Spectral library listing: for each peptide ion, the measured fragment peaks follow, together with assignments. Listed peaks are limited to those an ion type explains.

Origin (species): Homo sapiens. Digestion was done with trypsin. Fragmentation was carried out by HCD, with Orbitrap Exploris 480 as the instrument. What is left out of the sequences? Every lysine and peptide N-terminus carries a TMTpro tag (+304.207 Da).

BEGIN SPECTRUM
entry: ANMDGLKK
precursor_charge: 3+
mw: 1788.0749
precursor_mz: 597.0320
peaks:
451.320 = 1.00 y1
305.215 = 0.84 tag ion
736.362 = 0.66 b4
376.252 = 0.41 b1
490.294 = 0.33 b2
793.378 = 0.25 b5
906.465 = 0.23 b6
348.257 = 0.23 a1
527.367 = 0.20 y4++
878.469 = 0.15 a6
END SPECTRUM
P(correct): 0.99

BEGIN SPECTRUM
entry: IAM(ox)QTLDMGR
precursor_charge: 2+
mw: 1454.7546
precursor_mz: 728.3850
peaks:
363.181 = 1.00 y3
175.119 = 0.42 y1
305.215 = 0.35 tag ion
390.304 = 0.27 a1
418.299 = 0.25 b1
696.385 = 0.24 p-CH4SO++
158.093 = 0.15 y1-NH3
489.336 = 0.15 b2
974.473 = 0.14 y9-CH4SO
112.087 = 0.12 immonium R-NH3
215.114 = 0.11 y2-NH3
591.288 = 0.09 y5
346.155 = 0.08 y3-NH3
700.431 = 0.07 b4-CH4SO
820.396 = 0.06 y7
232.141 = 0.06 y2
903.434 = 0.06 y8-CH4SO
572.374 = 0.06 b3-CH4SO
478.206 = 0.06 y4
END SPECTRUM
P(correct): 0.99

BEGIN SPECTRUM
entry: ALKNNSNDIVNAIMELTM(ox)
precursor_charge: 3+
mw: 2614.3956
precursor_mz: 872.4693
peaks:
733.416 = 1.00 b8++
267.101 = 0.45 y2
789.958 = 0.41 b9++
166.053 = 0.34 y1
932.034 = 0.25 b12++
249.091 = 0.15 y2-H2O
305.215 = 0.14 tag ion
839.491 = 0.13 b10++
896.514 = 0.12 b11++
203.103 = 0.08 y2-CH4SO
261.091 = 0.08 int. ME
186.088 = 0.08 int. NA
461.323 = 0.07 b3++
618.882 = 0.07 b6++
675.900 = 0.07 b7++
923.518 = 0.06 b12-NH3++
489.334 = 0.06 b2
888.002 = 0.06 b11-NH3++
END SPECTRUM
P(correct): 0.99

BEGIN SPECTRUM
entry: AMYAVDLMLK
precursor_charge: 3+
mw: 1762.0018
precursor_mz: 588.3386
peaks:
136.076 = 1.00 immonium Y
451.320 = 0.36 y1
741.391 = 0.28 b4
564.404 = 0.22 y2
670.355 = 0.21 b3
955.489 = 0.19 b6
305.215 = 0.16 tag ion
507.288 = 0.12 b2
376.252 = 0.09 b1
620.358 = 0.07 y8-NH3++
695.445 = 0.05 y3
END SPECTRUM
P(correct): 0.99